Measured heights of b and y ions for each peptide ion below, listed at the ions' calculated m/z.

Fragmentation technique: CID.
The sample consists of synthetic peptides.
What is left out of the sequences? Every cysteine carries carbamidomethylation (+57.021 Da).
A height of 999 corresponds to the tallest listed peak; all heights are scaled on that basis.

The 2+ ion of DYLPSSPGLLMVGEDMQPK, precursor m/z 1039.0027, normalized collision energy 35
372.2242; 39 = y3
392.1816; 109 = b3
489.2344; 26 = b4
503.2646; 165 = y4
574.2780; 4 = y10²⁺
576.2664; 34 = b5
618.2916; 157 = y5
659.3307; 13 = y12²⁺
663.2985; 289 = b6
707.8571; 87 = y13²⁺
747.3342; 89 = y6
751.3731; 53 = y14²⁺
760.3512; 9 = b7
794.8891; 9 = y15²⁺
804.3557; 863 = y7
817.3727; 21 = b8
903.4241; 391 = y8
930.4567; 187 = b9
981.4892; 4 = y18²⁺
1034.4645; 5 = y9
1043.5408; 14 = b10
1147.5486; 369 = y10
1174.5813; 143 = b11
1260.6327; 47 = y11
1273.6497; 272 = b12
1317.6542; 53 = y12
1330.6711; 36 = b13
1414.7069; 999 = y13
1459.7137; 41 = b14
1501.7389; 107 = y14
1574.7407; 24 = b15
1588.7710; 39 = y15
1685.8237; 206 = y16
1705.7811; 20 = b16
1798.9077; 15 = y17
1833.8397; 75 = b17

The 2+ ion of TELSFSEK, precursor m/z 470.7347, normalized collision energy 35
147.1128; 4 = y1
231.0975; 470 = b2
276.1554; 5 = y2
299.1476; 1 = y5²⁺
344.1816; 82 = b3
355.6896; 7 = y6²⁺
363.1874; 30 = y3
420.2109; 3 = y7²⁺
431.2137; 23 = b4
510.2558; 49 = y4
578.2820; 9 = b5
597.2878; 248 = y5
665.3141; 2 = b6
710.3719; 999 = y6
794.3567; 5 = b7
839.4146; 19 = y7

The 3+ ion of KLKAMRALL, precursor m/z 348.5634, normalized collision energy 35
132.1019; 310 = y1
221.1628; 2 = b4²⁺
236.6657; 3 = y4²⁺
242.1863; 40 = b2
245.1860; 23 = y2
286.6831; 2 = b5²⁺
302.1860; 4 = y5²⁺
316.2231; 10 = y3
364.7336; 12 = b6²⁺
370.2813; 22 = b3
401.7520; 114 = y7²⁺
441.3184; 3 = b4
456.7942; 784 = b8²⁺
458.2940; 999 = y8²⁺
472.3242; 73 = y4
572.3589; 1 = b5
603.3647; 32 = y5
674.4018; 85 = y6
728.4600; 1 = b6
802.4968; 1 = y7